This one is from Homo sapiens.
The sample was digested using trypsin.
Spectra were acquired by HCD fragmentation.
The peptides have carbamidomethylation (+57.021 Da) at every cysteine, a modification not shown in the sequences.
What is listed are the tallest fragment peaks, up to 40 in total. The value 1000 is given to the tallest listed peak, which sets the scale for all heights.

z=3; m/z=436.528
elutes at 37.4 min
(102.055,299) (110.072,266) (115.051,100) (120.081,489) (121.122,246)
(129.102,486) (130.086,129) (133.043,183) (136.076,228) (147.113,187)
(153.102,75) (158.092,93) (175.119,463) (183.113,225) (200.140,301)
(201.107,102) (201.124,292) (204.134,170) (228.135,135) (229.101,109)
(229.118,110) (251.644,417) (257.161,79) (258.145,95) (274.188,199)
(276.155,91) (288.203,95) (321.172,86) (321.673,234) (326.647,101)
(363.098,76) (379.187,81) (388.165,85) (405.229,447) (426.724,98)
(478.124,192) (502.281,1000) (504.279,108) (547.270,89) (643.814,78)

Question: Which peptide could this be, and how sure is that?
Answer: NLCSDDTPMVR, 99%

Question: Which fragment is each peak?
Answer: [(175.119, "y1"), (274.188, "y2"), (405.229, "y3"), (502.281, "y4"), (251.644, "y4^2"), (228.135, "b2"), (388.165, "b3"), (158.092, "y1-17"), (257.161, "y2-17"), (200.140, "a2"), (363.098, "internal CSD"), (478.124, "internal CSDD"), (133.043, "imm C(cam)")]

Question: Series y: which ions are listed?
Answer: y1, y2, y3 and y4.